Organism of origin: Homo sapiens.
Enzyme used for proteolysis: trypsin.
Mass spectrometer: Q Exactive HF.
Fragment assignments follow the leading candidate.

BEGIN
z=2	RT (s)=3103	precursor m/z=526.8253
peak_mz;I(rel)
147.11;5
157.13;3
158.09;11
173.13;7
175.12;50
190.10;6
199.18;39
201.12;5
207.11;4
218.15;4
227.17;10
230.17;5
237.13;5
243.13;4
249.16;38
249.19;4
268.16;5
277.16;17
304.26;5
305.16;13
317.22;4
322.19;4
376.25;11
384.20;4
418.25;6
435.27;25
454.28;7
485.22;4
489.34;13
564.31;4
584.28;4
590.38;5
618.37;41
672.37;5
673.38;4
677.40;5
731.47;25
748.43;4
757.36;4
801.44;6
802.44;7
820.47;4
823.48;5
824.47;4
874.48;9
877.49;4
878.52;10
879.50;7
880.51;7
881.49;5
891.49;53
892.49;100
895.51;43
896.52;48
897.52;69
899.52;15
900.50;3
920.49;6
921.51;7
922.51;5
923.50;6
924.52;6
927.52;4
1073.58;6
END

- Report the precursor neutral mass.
  1051.636 Da, obtained as 2 × (m/z − 1.00728).

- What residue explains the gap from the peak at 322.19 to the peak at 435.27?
  Measured gap 113.08 versus residue mass 113.08: a match to leucine or isoleucine (L/I).

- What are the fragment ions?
  158.09 y1-NH3, 175.12 y1, 305.16 y2-NH3, 322.19 y2, 418.25 y3-NH3, 435.27 y3, 590.38 a5, 618.37 b5, 731.47 b6, 878.52 b7, 924.52 y7

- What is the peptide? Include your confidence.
  KYRLGLFR
Confidence: 0.85

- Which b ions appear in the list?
  b5, b6 and b7.

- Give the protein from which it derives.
  Arf-GAP with Rho-GAP domain, ANK repeat and PH domain-containing protein 3 (ARAP3, Q8WWN8), residues 597 to 604.

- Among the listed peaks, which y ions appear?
  y1, y2, y3 and y7.